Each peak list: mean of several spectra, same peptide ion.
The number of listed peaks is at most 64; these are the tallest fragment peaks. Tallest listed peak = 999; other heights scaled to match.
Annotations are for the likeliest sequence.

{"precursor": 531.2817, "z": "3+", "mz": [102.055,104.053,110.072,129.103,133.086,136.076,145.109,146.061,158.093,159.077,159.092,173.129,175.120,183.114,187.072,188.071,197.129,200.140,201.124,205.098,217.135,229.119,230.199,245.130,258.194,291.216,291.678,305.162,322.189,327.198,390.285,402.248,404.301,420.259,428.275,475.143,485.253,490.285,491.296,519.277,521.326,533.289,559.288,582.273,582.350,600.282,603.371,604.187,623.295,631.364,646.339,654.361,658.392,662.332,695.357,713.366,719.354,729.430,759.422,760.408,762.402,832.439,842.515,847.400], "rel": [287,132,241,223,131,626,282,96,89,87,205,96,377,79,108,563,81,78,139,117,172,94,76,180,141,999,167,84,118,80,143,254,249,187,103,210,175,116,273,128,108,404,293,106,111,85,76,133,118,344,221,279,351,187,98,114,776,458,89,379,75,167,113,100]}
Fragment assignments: 175.120 y1 +R, 402.248 y3 +NI, 533.289 y4 +M, 662.332 y5 +E, 719.354 y6 +G, 832.439 y7 +L, 258.194 b1 +[iTRAQ4plex]-I, 631.364 b4 +EML, 760.408 b5 +E, 158.093 y1-NH3, 230.199 a1, 490.285 a3, 603.371 a4, 102.055 E immonium, 104.053 M immonium, 145.109 whole tag
Sequence: [iTRAQ4plex]-IEMLELGEMNIR 99%
Modifications: an iTRAQ 4-plex tag on the N-terminus; Formula: C65[13C]3H118N17[15N]O21S2

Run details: The sample was taken from Plasmodium falciparum. Ions fragmented via HCD.